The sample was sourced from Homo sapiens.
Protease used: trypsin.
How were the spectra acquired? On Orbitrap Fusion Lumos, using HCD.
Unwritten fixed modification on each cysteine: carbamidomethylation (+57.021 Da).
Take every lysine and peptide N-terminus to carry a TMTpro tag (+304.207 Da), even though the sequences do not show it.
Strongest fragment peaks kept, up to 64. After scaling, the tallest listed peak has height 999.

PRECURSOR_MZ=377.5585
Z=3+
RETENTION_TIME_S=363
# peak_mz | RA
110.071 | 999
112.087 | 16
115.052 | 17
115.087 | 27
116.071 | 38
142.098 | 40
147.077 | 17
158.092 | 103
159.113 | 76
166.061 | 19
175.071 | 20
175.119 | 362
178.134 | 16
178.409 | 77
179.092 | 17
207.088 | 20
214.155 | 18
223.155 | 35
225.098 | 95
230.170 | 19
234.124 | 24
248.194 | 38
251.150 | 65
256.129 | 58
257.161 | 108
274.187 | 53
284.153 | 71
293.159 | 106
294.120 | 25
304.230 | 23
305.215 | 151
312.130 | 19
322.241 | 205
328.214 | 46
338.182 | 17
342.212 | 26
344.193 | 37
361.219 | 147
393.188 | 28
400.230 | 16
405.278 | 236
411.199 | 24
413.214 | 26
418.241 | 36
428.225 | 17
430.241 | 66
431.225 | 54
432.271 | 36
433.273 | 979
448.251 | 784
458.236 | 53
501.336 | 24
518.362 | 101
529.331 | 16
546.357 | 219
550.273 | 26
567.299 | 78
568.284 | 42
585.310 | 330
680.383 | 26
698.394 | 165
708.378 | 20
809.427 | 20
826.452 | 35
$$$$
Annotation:
  175.119 y1 +R
  274.187 y2 +V
  361.219 y3 +S
  448.251 y4 +S
  585.310 y5 +H
  293.159 y5²⁺
  698.394 y6 +L
  433.273 b1 +Q
  546.357 b2 +L
  342.212 b3²⁺ +H
  158.092 y1-NH3
  257.161 y2-NH3
  344.193 y3-NH3
  430.241 y4-H2O
  431.225 y4-NH3
  567.299 y5-H2O
  568.284 y5-NH3
  284.153 y5-H2O²⁺
  680.383 y6-H2O
  529.331 b2-NH3
  405.278 a1
  518.362 a2
  147.077 internal-SS-CO
  175.071 internal-SS
  207.088 internal-HS-H2O
  223.155 internal-LH-CO
  225.098 internal-HS
  251.150 internal-LH
  294.120 internal-HSS-H2O
  312.130 internal-HSS
  338.182 internal-LHS
  411.199 internal-HSSV
  110.071 immonium H
  112.087 immonium R-NH3
  305.215 whole tag
Candidate: QLHSSVR
Estimated confidence: 99%
Other candidates: none
Mods: only the fixed ones | Chemical formula: C42[13C]7H84N14[15N]2O14 | Error: +0.7 ppm | Share of listed intensity explained: 84%